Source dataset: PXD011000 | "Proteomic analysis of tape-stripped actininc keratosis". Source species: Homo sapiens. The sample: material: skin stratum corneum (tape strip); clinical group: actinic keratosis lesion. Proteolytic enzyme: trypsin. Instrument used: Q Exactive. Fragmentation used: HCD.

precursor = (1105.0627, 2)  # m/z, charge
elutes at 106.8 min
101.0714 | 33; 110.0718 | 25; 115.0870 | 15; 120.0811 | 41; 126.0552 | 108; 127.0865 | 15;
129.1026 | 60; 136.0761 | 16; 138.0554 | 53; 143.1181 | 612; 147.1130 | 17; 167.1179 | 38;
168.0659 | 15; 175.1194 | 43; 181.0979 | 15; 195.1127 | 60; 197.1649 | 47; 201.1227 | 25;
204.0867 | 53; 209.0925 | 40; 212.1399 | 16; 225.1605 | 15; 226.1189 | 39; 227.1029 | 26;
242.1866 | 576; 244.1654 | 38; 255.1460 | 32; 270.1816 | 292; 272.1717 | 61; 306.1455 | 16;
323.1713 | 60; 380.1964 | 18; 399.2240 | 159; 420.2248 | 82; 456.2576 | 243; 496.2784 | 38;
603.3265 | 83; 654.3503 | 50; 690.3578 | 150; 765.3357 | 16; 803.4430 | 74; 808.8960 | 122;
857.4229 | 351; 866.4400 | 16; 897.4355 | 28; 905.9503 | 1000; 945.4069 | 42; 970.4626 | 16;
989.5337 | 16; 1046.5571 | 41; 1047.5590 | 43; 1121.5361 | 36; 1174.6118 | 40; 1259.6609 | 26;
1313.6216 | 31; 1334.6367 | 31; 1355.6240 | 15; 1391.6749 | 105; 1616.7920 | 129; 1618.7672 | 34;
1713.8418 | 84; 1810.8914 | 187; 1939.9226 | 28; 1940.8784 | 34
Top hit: [Carbamidomethyl]-LVEPPPQGC[Carbamidomethyl]QGSVISFPSPR (70%)
Measured neutral mass: 2208.111 Da
Identified fragments: 101.0714: imm. Q | 120.0811: imm. F | 143.1181: a(1) | 167.1179: int. PP-CO | 175.1194: y(1) | 195.1127: int. PP | 201.1227: int. IS | 209.0925: int. EP-H2O | 226.1189: int. PQ | 227.1029: int. EP | 242.1866: a(2) | 255.1460: y(2)-NH3 | 270.1816: b(2) | 272.1717: y(2) | 323.1713: int. PPQ | 380.1964: int. PPQG | 399.2240: b(3) | 420.2248: int. PPPQ | 456.2576: y(4) | 496.2784: b(4) | 603.3265: y(5) | 690.3578: y(6) | 803.4430: y(7) | 808.8960: y(15)++ | 857.4229: y(16)++ | 897.4355: y(17)-NH3++ | 905.9503: y(17)++ | 970.4626: y(18)++ | 989.5337: y(9) | 1046.5571: y(10) | 1047.5590: y(10) 13C | 1174.6118: y(11) | 1391.6749: y(13) | 1616.7920: y(15) | 1713.8418: y(16) | 1810.8914: y(17) | 1939.9226: y(18)